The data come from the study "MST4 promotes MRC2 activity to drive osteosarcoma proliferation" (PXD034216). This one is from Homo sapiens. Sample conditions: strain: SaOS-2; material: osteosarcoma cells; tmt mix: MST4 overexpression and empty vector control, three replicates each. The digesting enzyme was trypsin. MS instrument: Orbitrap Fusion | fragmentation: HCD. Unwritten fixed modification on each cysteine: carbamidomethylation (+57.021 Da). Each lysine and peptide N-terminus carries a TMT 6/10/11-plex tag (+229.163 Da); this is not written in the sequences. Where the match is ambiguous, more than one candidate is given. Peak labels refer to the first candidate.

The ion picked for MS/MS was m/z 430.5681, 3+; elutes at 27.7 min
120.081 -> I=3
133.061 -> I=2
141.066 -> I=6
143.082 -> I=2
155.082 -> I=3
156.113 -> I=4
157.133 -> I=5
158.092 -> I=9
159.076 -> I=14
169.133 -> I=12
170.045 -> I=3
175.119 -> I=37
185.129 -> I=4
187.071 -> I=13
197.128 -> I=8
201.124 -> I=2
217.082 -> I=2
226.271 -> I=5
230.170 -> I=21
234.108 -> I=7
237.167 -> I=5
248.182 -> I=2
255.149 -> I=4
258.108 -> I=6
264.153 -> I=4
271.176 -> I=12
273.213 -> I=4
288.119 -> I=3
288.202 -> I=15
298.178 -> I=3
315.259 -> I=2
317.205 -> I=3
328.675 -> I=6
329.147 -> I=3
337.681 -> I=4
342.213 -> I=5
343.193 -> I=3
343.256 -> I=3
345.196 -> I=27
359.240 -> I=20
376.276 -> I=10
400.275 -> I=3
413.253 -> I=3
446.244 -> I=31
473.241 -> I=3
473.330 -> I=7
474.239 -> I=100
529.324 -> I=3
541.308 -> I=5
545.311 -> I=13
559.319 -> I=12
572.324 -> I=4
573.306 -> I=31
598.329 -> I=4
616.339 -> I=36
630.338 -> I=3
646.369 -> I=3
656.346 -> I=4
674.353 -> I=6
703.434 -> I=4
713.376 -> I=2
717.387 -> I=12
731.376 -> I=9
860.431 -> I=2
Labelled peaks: 474.24 = b2, 175.12 = y1, 616.34 = y6, 446.24 = a2, 573.31 = b3, 345.20 = b1, 230.17 = cleaved tag, 359.24 = y3, 288.20 = y2, 159.08 = int(TG), 545.31 = a3, 187.07 = int(GE), 717.39 = y7, 559.32 = y5, 271.18 = y2-NH3, 158.09 = y1-NH3, 731.38 = b5, 258.11 = int(GEA), 141.07 = int(TG-H2O), 674.35 = b4, 157.13 = int(AL-CO), 342.21 = y3-NH3, 541.31 = y5-H2O, 598.33 = y6-H2O, 656.35 = b4-H2O, 185.13 = int(AL), 288.12 = int(TGE), 329.15 = int(GEAA), 413.25 = y4-NH3, 317.21 = a1, 143.08 = int(AA), 201.12 = int(VT)
Peptide call: DEVTGEAALR [confident]
Chemical formula: C51[13C]4H93N14[15N]O20
Precursor mass error: -0.1 ppm
Taxon: Homo sapiens